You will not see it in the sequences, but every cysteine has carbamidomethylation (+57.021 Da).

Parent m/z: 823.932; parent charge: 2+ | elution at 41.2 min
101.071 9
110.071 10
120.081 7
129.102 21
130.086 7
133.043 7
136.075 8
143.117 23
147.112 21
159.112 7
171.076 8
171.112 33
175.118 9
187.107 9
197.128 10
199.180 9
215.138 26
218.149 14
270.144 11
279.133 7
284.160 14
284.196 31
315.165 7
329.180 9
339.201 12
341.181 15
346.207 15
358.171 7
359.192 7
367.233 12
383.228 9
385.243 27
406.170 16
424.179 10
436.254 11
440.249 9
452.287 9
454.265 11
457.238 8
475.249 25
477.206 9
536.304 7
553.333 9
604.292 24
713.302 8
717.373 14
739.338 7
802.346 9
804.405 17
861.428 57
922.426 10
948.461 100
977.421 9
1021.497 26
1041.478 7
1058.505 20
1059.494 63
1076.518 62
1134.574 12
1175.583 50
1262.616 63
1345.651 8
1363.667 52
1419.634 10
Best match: GIITSVQSGSIEEQAK (firm)
Elemental formula: C69H119N19O27 | Share of listed intensity explained: 74% | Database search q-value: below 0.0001 | From protein: Echinoderm microtubule-associated protein-like 6 (LOC116305603, A0A6P8IWD2) | Protein positions: 1554-1569 | Precursor neutral mass: 1645.849 Da
Fragment annotation:
| m/z | ion |
|---|---|
| 101.071 | immonium Q |
| 129.102 | y1-H2O |
| 130.086 | y1-NH3 |
| 143.117 | a2 |
| 147.112 | y1 |
| 159.112 | SV-CO internal |
| 171.112 | b2 |
| 187.107 | SV internal |
| 197.128 | IT-H2O internal |
| 215.138 | IT internal |
| 218.149 | y2 |
| 284.196 | b3 |
| 315.165 | SVQ internal |
| 329.180 | y3-NH3 |
| 346.207 | y3 |
| 367.233 | b4-H2O |
| 385.243 | b4 |
| 454.265 | b5-H2O |
| 457.238 | y4-H2O |
| 475.249 | y4 |
| 553.333 | b6-H2O |
| 604.292 | y5 |
| 717.373 | y6 |
| 804.405 | y7 |
| 861.428 | y8 |
| 948.461 | y9 |
| 1058.505 | y10-H2O |
| 1059.494 | y10-NH3 |
| 1076.518 | y10 |
| 1175.583 | y11 |
| 1262.616 | y12 |
| 1345.651 | y13-H2O |
| 1363.667 | y13 |

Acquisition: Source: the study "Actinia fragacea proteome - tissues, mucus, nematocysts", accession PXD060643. This one is from Actinia fragacea. Proteome survey of the sea anemone Actinia fragacea, comparing the venomous nematocyst extract with four tissues (acrorhagi, tentacles, mesenteric filaments, column) and mucus secretion. Nematocysts were isolated from pooled tentacles of specimen batches, and tissues and mucus were dissected from three specimens, to catalogue toxins, antimicrobial peptides and other bioactive proteins. Proteins were cut into peptides with trypsin. Run on Q Exactive HF.